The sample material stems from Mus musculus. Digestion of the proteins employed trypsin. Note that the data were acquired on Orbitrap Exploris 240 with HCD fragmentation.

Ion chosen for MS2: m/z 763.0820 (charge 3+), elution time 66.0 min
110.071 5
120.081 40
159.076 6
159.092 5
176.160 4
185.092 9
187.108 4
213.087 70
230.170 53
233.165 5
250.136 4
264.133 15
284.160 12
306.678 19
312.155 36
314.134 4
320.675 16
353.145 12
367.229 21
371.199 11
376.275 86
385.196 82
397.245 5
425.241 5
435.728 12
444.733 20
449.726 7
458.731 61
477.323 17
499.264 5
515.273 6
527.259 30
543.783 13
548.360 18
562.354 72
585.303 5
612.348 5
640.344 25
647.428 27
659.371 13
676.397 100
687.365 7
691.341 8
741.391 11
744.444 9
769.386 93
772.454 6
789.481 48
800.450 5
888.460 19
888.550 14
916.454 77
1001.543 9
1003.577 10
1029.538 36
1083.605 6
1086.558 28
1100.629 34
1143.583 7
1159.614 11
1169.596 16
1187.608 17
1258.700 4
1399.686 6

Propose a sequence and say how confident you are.
[+229.1629]-HC[+57.0215]LEFLGTPDVINWK[+229.1629]
Match probability: 0.99
Other candidates: n/a

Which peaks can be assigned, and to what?
m/z 376.275: y1
m/z 562.354: y2
m/z 676.397: y3
m/z 789.481: y4
m/z 888.550: y5
m/z 1003.577: y6
m/z 1100.629: y7
m/z 1258.700: y9
m/z 367.229: b1
m/z 527.259: b2
m/z 264.133: b2²⁺
m/z 640.344: b3
m/z 320.675: b3²⁺
m/z 769.386: b4
m/z 385.196: b4²⁺
m/z 916.454: b5
m/z 458.731: b5²⁺
m/z 1029.538: b6
m/z 515.273: b6²⁺
m/z 1086.558: b7
m/z 543.783: b7²⁺
m/z 1187.608: b8
m/z 1399.686: b10
m/z 659.371: y3-NH3
m/z 772.454: y4-NH3
m/z 1083.605: y7-NH3
m/z 449.726: b5-H2O²⁺
m/z 1169.596: b8-H2O
m/z 585.303: b8-H2O²⁺
m/z 691.341: b10-H2O²⁺
m/z 499.264: a2
m/z 612.348: a3
m/z 741.391: a4
m/z 888.460: a5
m/z 1001.543: a6
m/z 1159.614: a8
m/z 159.076: GT internal
m/z 185.092: PD-CO internal
m/z 213.087: PD internal
m/z 312.155: PDV internal
m/z 314.134: TPD internal
m/z 425.241: PDVI internal
m/z 110.071: imm(H)
m/z 120.081: imm(F)
m/z 159.092: imm(W)
m/z 230.170: tag ion

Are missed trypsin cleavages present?
The peptide contains none.

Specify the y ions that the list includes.
y1, y2, y3, y4, y5, y6, y7 and y9.

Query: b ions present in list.
b1, b2, b3, b4, b5, b6, b7, b8 and b10.

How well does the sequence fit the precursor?
Since the calculated m/z is 763.0818, the error works out to +0.2 ppm.